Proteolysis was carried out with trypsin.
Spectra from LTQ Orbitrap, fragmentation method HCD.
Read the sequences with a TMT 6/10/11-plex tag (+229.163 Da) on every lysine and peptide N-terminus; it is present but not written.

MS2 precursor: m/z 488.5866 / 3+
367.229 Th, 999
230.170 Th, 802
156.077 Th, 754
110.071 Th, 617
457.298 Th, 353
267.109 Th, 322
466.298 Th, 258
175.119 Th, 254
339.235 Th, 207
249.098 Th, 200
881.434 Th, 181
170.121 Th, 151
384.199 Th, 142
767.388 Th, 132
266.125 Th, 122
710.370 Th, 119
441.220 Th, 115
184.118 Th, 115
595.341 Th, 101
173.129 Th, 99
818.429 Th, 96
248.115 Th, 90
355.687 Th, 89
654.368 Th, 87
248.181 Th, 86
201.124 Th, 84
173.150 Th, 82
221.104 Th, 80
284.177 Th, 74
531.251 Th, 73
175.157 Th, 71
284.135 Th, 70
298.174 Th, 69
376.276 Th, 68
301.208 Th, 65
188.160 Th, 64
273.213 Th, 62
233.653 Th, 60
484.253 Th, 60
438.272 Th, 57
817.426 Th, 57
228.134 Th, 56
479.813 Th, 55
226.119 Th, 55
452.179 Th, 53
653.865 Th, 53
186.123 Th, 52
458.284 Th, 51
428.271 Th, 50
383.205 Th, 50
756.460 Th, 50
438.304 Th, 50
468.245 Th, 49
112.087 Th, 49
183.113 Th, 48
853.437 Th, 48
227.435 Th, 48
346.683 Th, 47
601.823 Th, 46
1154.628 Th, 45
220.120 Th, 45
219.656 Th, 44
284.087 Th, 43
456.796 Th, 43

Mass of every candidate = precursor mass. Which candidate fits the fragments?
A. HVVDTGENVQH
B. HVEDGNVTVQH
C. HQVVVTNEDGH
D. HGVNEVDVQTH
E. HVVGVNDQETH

Answer: B

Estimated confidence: very high, 99%
What each peak is: 367.229 b1; 230.170 whole tag; 156.077 y1; 110.071 imm. H; 267.109 y2-NH3; 466.298 b2; 339.235 a1; 881.434 b6; 384.199 b5^2; 767.388 b5; 266.125 y2-H2O; 710.370 b4; 441.220 b6^2; 184.118 b1^2; 595.341 b3; 173.129 VT-CO internal; 355.687 b4^2; 201.124 VT internal; 284.135 y2; 298.174 b3^2; 233.653 b2^2; 484.253 y4; 228.134 VQ internal; 383.205 y3; 438.304 a2; 183.113 VT-H2O internal; 853.437 a6; 346.683 b4-H2O^2